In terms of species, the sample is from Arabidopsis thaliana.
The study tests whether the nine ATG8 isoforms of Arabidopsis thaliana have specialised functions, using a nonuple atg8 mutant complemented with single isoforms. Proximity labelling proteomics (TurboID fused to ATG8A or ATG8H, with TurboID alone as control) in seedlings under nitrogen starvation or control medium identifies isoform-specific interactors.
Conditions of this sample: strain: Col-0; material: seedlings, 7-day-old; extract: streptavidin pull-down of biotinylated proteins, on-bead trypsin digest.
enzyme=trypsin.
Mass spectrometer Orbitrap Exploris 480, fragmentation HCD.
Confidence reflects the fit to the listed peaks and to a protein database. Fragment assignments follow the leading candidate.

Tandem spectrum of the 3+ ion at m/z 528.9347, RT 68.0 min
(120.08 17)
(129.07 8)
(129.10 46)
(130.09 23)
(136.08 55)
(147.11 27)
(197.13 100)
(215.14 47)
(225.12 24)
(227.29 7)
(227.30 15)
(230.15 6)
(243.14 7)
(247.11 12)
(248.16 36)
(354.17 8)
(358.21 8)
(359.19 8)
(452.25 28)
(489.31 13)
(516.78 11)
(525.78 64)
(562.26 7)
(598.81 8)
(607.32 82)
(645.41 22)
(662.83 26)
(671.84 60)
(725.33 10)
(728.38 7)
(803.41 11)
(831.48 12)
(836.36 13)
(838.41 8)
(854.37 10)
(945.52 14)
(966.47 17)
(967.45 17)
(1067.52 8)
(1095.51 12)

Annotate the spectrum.
| m/z | ion |
|---|---|
| 607.32 | y9++ |
| 525.78 | y8++ |
| 671.84 | y10++ |
| 136.08 | imm. Y |
| 215.14 | a2+ |
| 129.10 | y1-H2O+ |
| 248.16 | y2+ |
| 452.25 | y7++ |
| 147.11 | y1+ |
| 662.83 | y10-H2O++ |
| 225.12 | b2-H2O+ |
| 130.09 | y1-NH3+ |
| 967.45 | b7+ |
| 120.08 | imm. F |
| 489.31 | y4+ |
| 516.78 | y8-H2O++ |
| 358.21 | y3-H2O+ |
| 359.19 | y3-NH3+ |
| 354.17 | b3-H2O+ |
| 598.81 | y9-NH3++ |
| 838.41 | b6+ |
| 728.38 | y11++ |
| 243.14 | b2+ |
| 562.26 | internal FREE |
| 230.15 | y2-H2O+ |

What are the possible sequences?
ELEYFREELQTK
Confidence: confident, 99%

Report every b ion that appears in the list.
b2, b6 and b7.

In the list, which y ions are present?
y1, y2, y4, y7, y8, y9, y10 and y11.

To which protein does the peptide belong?
Nuclear/nucleolar GTPase 2 (NUG2, Q9C923), residues 88 to 99; the same sequence is also encoded elsewhere (other genes: 3).

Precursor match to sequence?
Theoretical m/z = 528.9350, thus error = -0.5 ppm.